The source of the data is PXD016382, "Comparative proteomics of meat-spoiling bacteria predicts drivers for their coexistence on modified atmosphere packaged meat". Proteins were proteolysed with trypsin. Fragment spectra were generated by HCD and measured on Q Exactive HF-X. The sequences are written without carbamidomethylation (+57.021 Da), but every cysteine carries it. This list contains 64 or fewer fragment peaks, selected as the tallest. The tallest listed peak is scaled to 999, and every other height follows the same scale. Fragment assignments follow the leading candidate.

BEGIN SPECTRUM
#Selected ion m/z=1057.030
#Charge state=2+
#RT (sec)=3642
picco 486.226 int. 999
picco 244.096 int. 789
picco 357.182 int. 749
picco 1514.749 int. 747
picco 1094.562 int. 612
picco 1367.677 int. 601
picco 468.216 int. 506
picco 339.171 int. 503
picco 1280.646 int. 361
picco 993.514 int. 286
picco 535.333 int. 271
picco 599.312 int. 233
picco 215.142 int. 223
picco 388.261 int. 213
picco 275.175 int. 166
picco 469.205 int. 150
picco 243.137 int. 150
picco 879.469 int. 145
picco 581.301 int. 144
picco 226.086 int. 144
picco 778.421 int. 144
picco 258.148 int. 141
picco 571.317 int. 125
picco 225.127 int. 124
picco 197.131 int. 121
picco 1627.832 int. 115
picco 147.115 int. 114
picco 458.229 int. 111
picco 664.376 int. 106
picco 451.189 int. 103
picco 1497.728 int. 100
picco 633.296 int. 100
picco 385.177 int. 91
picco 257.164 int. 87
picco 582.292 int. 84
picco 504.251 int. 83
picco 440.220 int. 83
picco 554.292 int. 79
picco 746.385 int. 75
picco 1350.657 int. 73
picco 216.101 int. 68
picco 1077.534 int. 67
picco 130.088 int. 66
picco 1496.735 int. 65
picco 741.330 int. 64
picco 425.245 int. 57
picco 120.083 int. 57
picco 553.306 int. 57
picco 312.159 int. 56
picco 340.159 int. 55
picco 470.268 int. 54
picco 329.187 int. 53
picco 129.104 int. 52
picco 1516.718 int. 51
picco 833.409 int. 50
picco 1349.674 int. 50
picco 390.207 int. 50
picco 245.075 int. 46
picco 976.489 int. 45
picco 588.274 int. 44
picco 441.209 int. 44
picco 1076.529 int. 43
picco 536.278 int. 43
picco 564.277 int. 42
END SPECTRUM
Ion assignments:
y1: 147.115
y2: 275.175
y3: 388.261
y4: 535.333
y5: 664.376
y6: 778.421
y7: 879.469
y8: 993.514
y9: 1094.562
y10: 1280.646
y11: 1367.677
y12: 1514.749
y13: 1627.832
b2: 243.137
b3: 357.182
b4: 486.226
b5: 599.312
b6: 746.385
b7: 833.409
y1-H2O: 129.104
y1-NH3: 130.088
y2-H2O: 257.164
y2-NH3: 258.148
y8-NH3: 976.489
y9-NH3: 1077.534
y11-H2O: 1349.674
y11-NH3: 1350.657
y12-H2O: 1496.735
y12-NH3: 1497.728
b2-H2O: 225.127
b3-H2O: 339.171
b3-NH3: 340.159
b4-H2O: 468.216
b5-H2O: 581.301
a2: 215.142
a3: 329.187
a4: 458.229
a5: 571.317
internal TN: 216.101
internal NE-H2O: 226.086
internal NE: 244.096
internal EIF: 390.207
internal INEI: 470.268
internal NEIF: 504.251
Imm-F: 120.083
Likeliest peptide: EINEIFSWTNTNEFLQK (confidence 99%)
Mods: none; Molecular formula: C96H141N23O31; Monoisotopic mass: 2112.0164 Da; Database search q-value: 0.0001; Order not shown by the fragments: E1-I2